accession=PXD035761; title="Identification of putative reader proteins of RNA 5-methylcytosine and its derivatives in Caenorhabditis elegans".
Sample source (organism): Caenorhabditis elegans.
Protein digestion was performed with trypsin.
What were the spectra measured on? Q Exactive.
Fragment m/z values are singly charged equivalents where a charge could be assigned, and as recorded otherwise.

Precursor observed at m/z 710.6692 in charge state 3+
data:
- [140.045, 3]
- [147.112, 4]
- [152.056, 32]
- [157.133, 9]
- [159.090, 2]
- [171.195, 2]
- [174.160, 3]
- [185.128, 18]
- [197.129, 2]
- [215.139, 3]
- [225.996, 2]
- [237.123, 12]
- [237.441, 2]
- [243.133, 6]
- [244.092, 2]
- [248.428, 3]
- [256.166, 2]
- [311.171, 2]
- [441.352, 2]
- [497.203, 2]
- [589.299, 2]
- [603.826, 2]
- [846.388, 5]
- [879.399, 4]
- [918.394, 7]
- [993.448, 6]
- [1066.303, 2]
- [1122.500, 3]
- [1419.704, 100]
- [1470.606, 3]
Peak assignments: y1 +K = 147.112 | y7 = 918.394 | b2 +LA = 185.128 | b3 +A = 256.166 | a2 = 157.133 | immonium W = 159.090
Likeliest peptide: LAALSVASNADAQWDDEEPK
Certainty: low
Observed mass: 2128.986 Da